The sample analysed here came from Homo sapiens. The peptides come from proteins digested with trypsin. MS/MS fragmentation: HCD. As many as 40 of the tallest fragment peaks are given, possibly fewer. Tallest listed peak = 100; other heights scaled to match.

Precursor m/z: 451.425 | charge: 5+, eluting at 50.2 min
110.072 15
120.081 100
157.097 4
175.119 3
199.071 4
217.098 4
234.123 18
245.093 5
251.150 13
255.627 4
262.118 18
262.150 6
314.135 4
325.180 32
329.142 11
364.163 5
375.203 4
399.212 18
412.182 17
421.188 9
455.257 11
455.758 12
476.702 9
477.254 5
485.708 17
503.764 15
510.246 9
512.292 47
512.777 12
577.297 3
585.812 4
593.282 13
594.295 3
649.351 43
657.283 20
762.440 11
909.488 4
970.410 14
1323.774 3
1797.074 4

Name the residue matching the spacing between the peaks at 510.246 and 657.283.
A difference of 147.037 is observed; it matches methionine (M) with oxidation, residue mass 147.035.

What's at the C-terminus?
Arginine, written R.

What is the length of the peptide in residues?
It contains 19 residues.

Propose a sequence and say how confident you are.
PGFHAM(ox)PSEIFNFLHLHSR
Estimated probability: 99%
Next best: none found

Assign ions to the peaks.
110.072: imm H | 120.081: imm F | 175.119: y1 | 234.123: int(FN-CO) | 251.150: int(LH) | 255.627: b5^2 | 262.118: int(FN) | 262.150: y2 | 314.135: int(PSE) | 325.180: y5^2 | 329.142: b6^2 | 375.203: int(IFN) | 399.212: y3 | 412.182: b8-H2O^2 | 421.188: b8^2 | 455.257: y7^2 | 455.758: y7^2+i | 476.702: b9-H2O^2 | 485.708: b9^2 | 503.764: y8-NH3^2 | 510.246: b5 | 512.292: y4 | 577.297: y9-NH3^2 | 585.812: y9^2 | 593.282: b6-CH4SO | 649.351: y5 | 657.283: b6 | 762.440: y6 | 970.410: b9

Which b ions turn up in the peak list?
b5, b6, b8 and b9.

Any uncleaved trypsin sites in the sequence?
No site was missed.

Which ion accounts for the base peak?
It is imm F at m/z 120.081: the immonium ion of phenylalanine.